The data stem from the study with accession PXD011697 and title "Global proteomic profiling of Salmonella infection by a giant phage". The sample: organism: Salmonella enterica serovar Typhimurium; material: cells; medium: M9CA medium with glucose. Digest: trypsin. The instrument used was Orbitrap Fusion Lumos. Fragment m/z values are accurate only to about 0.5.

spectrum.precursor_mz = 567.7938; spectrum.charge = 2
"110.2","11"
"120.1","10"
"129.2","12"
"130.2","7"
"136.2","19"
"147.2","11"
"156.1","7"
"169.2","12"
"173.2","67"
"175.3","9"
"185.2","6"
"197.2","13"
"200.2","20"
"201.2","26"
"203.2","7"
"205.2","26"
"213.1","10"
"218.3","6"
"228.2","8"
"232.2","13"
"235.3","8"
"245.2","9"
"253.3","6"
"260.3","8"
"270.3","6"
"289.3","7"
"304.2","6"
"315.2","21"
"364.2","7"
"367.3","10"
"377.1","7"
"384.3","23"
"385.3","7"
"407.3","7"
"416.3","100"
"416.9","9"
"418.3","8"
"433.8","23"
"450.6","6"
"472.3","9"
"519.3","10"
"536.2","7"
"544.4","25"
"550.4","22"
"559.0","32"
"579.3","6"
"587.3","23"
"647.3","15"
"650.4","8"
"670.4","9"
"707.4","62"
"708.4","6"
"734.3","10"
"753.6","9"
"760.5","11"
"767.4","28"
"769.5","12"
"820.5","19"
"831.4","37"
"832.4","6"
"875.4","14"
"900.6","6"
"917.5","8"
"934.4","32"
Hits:
1. SLNLGMTEAAK | 0.99
Formula: C47H83N13O17S
Calculated monoisotopic mass: 1133.5751 Da
Mass error: -1.8 ppm
Matched intensity: 37%
Precursor neutral mass: 1133.573 Da
Residues whose order the peaks leave open: S1-L2
Explained peaks: {"a2": 173.2, "y7": 707.4, "parent-H2O++": 559.0, "y9": 934.4, "b2": 201.2, "b3": 315.2, "y2-H2O": 200.2, "y8": 820.5, "y1-H2O": 129.2, "y1": 147.2, "y5": 519.3, "y4": 418.3, "b9": 917.5, "y5++": 260.3, "y6": 650.4, "y3": 289.3, "y2": 218.3, "y7 M+1": 708.4, "b9-NH3": 900.6}